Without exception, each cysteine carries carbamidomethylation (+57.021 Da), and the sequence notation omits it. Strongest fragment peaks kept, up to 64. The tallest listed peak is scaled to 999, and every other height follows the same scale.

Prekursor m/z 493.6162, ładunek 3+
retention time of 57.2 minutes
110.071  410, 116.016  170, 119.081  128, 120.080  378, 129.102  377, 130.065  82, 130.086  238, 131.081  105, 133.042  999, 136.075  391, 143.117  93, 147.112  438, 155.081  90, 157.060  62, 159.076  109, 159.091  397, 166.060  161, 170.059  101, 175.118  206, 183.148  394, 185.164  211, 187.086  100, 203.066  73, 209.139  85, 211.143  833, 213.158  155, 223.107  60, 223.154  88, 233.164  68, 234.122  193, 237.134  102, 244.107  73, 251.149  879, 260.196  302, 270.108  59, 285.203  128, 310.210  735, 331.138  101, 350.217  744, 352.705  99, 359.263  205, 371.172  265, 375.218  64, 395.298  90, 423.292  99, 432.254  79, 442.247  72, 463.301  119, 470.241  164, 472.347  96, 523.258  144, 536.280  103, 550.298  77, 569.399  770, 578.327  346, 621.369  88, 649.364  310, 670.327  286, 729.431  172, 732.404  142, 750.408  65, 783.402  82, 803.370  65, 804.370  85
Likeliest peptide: LHVIDATCPLVIK, 99%
Calculated monoisotopic mass: 1477.8327 Da
Intensity explained: 57%
Backbone bonds with an ion: 11 of 12
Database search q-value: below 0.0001
From protein: 4-hydroxy-3-methylbut-2-enyl diphosphate reductase (ispH, A0A0K2G964)
Residues: 89-101
Organism: Nitrospira moscoviensis
Precursor neutral mass: 1477.827 Da
Order not fixed by the main ion series: L1-H2
What each peak is:
147.112,y_1
260.196,y_2
359.263,y_3
472.347,y_4
569.399,y_5
285.203,y_5 2+
729.431,y_6
251.149,b_2
350.217,b_3
463.301,b_4
578.327,b_5
649.364,b_6
750.408,b_7
129.102,y_1-H2O
130.086,y_1-NH3
732.404,b_7-H2O
223.154,a_2
621.369,a_6
310.210,PLV internal
371.172,CPL internal
423.292,PLVI internal
470.241,CPLV internal
110.071,immonium H
133.042,immonium C(cam)

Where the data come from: Sample source (organism): Nitrospira moscoviensis. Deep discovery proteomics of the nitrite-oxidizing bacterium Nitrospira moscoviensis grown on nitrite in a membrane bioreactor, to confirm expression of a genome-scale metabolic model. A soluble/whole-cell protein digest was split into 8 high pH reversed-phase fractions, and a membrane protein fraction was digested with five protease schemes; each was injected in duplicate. The sample: run type: fraction series; strain: M-1; genome: NZ_CP011801.1; material: cells; medium: NOB mineral salts medium with nitrite; setting: membrane bioreactor, steady state; extract: soluble protein fraction, high pH reversed-phase fractionated; fraction: high pH fraction 6. Proteins were proteolysed with trypsin. Which instrument? Q Exactive.